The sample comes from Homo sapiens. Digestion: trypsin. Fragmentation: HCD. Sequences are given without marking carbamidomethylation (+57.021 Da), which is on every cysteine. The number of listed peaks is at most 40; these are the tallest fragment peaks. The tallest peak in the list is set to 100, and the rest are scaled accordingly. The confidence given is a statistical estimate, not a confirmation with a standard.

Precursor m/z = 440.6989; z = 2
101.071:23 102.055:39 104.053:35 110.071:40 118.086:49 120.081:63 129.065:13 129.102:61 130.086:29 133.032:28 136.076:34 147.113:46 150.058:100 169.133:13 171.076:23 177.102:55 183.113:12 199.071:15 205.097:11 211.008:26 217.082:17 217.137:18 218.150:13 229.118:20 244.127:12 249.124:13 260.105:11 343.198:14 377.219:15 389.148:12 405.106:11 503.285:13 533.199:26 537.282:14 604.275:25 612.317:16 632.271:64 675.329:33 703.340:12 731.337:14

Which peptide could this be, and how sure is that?
KDCEVVM
Reliability: probable

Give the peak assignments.
150.058 (y_1); 249.124 (y_2); 244.127 (b_2); 533.199 (b_4); 632.271 (b_5); 731.337 (b_6); 604.275 (a_5); 703.340 (a_6); 389.148 (internal-CEV); 405.106 (internal-DCE); 102.055 (immonium E); 104.053 (immonium M)

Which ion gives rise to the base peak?
The peak at m/z 150.058 is the ion y_1, which here means the last residue (M), charge 1+.

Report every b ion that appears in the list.
b2, b4, b5 and b6.

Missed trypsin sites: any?
Cleavage was missed after K1, for a total of 1.